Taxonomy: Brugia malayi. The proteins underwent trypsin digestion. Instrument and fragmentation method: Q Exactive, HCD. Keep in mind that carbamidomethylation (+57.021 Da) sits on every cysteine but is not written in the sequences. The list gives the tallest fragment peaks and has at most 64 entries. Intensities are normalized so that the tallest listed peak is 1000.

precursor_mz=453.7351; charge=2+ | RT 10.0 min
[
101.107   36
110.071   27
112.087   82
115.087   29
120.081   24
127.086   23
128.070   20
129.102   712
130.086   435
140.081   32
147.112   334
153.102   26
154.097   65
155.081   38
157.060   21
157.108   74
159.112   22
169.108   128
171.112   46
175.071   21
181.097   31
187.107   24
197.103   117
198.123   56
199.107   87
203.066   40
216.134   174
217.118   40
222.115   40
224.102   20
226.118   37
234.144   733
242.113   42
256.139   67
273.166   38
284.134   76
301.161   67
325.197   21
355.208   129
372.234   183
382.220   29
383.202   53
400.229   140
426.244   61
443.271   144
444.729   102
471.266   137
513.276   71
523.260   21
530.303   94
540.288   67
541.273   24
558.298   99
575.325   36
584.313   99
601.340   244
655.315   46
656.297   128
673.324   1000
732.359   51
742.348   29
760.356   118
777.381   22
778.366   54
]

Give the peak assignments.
{"147.11": "y1", "234.14": "y2", "301.16": "b3", "400.23": "b4", "471.27": "b5", "558.30": "b6", "673.32": "b7", "760.36": "b8", "129.10": "y1-H2O", "130.09": "y1-NH3", "216.13": "y2-H2O", "217.12": "y2-NH3", "197.10": "b2-NH3", "284.13": "b3-NH3", "382.22": "b4-H2O", "383.20": "b4-NH3", "540.29": "b6-H2O", "541.27": "b6-NH3", "655.32": "b7-H2O", "656.30": "b7-NH3", "742.35": "b8-H2O", "273.17": "a3", "372.23": "a4", "443.27": "a5", "530.30": "a6", "732.36": "a8", "444.73": "parent-H2O 2+", "159.11": "int. SV-CO", "171.11": "int. VA", "175.07": "int. SD-CO", "187.11": "int. SV", "203.07": "int. SD", "101.11": "immonium K", "112.09": "immonium R-NH3"}

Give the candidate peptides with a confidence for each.
RGSVASDSK, probability 99%

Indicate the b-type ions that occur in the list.
b3, b4, b5, b6, b7 and b8.

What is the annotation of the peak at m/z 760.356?
m/z: 760.356 | Ion: b8 | Description: the first 8 residues (RGSVASDS), charge 1+

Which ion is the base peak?
At m/z 673.324: b7, corresponding to the first 7 residues (RGSVASD), charge 1+.

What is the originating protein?
Elongation factor 1-alpha (Bm5195, A0A1I9G191), residues 322 to 330; number of other genes with the same peptide: 1.